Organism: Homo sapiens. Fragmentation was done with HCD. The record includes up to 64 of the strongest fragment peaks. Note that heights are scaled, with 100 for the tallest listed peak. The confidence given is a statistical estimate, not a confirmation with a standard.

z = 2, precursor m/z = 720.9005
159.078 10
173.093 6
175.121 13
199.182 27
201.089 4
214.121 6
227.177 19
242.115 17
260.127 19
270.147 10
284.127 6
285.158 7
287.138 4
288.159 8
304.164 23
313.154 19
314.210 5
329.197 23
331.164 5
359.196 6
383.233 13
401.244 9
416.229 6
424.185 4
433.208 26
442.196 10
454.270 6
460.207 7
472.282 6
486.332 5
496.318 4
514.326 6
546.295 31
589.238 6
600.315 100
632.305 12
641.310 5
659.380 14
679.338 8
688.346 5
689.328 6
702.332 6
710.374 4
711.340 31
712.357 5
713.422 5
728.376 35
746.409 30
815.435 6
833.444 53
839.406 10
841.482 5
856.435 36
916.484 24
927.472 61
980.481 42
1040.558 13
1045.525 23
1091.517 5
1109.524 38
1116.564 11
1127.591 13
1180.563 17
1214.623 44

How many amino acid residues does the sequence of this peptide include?
Length: 14 residues.

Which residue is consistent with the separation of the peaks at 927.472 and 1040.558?
Gap of 113.086 observed, consistent with residue mass 113.084 for leucine or isoleucine (L/I).

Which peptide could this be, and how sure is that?
* ILSSLAQQPSSPGR 99%

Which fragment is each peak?
175.121 is y1; 329.197 is y3; 416.229 is y4; 600.315 is y6; 728.376 is y7; 856.435 is y8; 927.472 is y9; 1040.558 is y10; 1127.591 is y11; 1214.623 is y12; 227.177 is b2; 314.210 is b3; 401.244 is b4; 514.326 is b5; 713.422 is b7; 841.482 is b8; 839.406 is y8-NH3; 383.233 is b4-H2O; 496.318 is b5-H2O; 199.182 is a2; 486.332 is a5; 242.115 is internal-SPG; 270.147 is internal-LSS-H2O; 288.159 is internal-LSS; 313.154 is internal-QPS; 359.196 is internal-SSLA

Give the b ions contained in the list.
b2, b3, b4, b5, b7 and b8.

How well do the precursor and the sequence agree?
Theoretical m/z = 720.8939, thus error = +9.2 ppm.